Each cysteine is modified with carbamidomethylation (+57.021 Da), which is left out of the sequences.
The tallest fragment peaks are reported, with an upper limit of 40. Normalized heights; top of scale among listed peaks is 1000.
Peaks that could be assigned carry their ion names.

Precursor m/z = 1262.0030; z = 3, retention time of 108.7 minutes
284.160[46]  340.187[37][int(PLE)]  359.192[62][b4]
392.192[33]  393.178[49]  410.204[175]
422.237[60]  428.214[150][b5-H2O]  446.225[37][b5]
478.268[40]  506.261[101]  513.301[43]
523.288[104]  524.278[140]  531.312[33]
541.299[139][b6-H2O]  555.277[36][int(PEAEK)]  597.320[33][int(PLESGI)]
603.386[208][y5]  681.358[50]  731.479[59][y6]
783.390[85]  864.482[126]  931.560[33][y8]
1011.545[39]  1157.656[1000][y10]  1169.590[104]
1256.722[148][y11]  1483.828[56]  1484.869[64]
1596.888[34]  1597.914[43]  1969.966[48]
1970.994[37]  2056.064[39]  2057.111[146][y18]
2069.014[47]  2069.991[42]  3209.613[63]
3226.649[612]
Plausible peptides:
- GSITSIPLESGIADCIISNCVINLVPEAEKPLVFK - 90%
Modifications: only the fixed ones | Chemical formula: C168H279N41O53S2 | Share of listed intensity explained: 47% | Protein: Arsenite methyltransferase (SMACR_03334, A0A8S8ZKX0) | Location: 127-161 | Neutral mass: 3782.987 Da

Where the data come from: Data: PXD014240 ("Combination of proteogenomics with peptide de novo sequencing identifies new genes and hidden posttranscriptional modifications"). Source species: Sordaria macrospora. Digested with trypsin.